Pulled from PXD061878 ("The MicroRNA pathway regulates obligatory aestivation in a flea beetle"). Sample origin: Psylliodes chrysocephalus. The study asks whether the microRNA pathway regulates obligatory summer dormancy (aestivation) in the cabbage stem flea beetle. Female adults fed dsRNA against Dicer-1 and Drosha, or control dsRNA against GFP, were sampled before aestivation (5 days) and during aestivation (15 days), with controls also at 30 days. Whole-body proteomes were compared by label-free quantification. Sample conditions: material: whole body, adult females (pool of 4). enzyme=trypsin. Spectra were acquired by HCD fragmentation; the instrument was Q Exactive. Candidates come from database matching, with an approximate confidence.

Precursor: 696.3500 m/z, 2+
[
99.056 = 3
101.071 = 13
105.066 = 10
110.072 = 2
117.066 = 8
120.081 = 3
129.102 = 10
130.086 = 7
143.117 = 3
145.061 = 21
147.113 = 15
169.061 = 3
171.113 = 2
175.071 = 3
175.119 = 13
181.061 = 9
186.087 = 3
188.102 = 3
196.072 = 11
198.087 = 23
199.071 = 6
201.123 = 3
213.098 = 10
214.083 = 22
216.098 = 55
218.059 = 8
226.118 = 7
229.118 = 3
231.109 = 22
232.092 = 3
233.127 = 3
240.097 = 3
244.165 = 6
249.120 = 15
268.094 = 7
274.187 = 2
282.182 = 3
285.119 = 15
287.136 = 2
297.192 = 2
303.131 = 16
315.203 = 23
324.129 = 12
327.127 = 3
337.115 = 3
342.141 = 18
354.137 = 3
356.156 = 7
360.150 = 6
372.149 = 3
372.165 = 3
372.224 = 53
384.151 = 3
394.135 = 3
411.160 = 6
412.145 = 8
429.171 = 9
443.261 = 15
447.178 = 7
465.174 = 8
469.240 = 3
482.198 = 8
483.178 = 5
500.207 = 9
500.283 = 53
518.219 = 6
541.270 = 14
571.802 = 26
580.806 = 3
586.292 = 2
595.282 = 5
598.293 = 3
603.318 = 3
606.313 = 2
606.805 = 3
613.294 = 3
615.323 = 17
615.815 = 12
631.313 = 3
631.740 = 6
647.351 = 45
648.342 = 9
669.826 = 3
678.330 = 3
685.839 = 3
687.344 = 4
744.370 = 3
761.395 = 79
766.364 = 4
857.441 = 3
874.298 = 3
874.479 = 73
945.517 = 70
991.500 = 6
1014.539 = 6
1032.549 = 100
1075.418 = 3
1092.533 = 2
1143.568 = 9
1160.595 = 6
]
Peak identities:
  147.113 y1
  315.203 y3
  372.224 y4
  443.261 y5
  500.283 y6
  647.351 y7
  761.395 y8
  874.479 y9
  945.517 y10
  1032.549 y11
  1160.595 y12
  580.806 y12(2+)
  145.061 b2
  232.092 b3
  360.150 b4
  447.178 b5
  518.219 b6
  129.102 y1-H2O
  130.086 y1-NH3
  201.123 y2-NH3
  297.192 y3-H2O
  744.370 y8-NH3
  1014.539 y11-H2O
  571.802 y12-H2O(2+)
  615.323 y13-H2O(2+)
  615.815 y13-NH3(2+)
  214.083 b3-H2O
  342.141 b4-H2O
  429.171 b5-H2O
  500.207 b6-H2O
  613.294 b7-H2O
  117.066 a2
  687.344 parent-H2O(2+)
  175.071 internal-SS
  186.087 internal-GAG
  188.102 internal-SQ-CO
  198.087 internal-SQ-H2O
  216.098 internal-SQ
  226.118 internal-AGP
  285.119 internal-SSQ-H2O
  287.136 internal-QSA
  303.131 internal-SSQ
  101.071 imm(Q)
  120.081 imm(F)
Best candidate: GSSQSALNFGAGPAK - very high
PTMs: none; Molecular formula: C59H94N18O21; Precursor mass error: +1.0 ppm; Cleavages seen: 12 of 14; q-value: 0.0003; Protein: phosphoserine transaminase (PSYICH_LOCUS8318, A0A9P0G9T0); Species: Psylliodes chrysocephalus